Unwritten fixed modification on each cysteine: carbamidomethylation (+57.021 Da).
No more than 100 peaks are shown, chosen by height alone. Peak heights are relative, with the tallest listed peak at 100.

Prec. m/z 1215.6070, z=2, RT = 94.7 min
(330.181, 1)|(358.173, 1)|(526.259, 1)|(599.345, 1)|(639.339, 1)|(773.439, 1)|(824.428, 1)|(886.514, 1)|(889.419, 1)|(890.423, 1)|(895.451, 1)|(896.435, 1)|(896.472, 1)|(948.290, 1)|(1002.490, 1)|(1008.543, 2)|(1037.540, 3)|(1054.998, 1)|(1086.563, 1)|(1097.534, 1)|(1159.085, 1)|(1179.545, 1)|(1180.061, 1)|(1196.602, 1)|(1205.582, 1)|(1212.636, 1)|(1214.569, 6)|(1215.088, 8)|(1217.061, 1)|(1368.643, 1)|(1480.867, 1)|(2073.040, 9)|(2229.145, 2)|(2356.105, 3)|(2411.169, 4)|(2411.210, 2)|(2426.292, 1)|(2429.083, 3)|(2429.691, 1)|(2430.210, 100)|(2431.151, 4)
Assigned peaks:
889.42,y7
896.44,y16++
2073.04,y19
1086.56,y20++
2229.15,y21
358.17,b4
526.26,b6
824.43,b9
1008.54,b11
1212.64,b13
330.18,a4
2430.21,prec
890.42,y7 13C
First choice: NSGVPALGQALGFN(deam)TIGEDLNWR, probability 50%
Neutral mass: 2429.199 Da

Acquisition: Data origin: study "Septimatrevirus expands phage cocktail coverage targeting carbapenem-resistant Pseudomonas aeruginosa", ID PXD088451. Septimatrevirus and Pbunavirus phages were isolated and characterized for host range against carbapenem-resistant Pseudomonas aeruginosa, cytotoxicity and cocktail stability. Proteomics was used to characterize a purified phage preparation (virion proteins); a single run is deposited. Protein digestion was performed with trypsin. Analysis was carried out on timsTOF HT.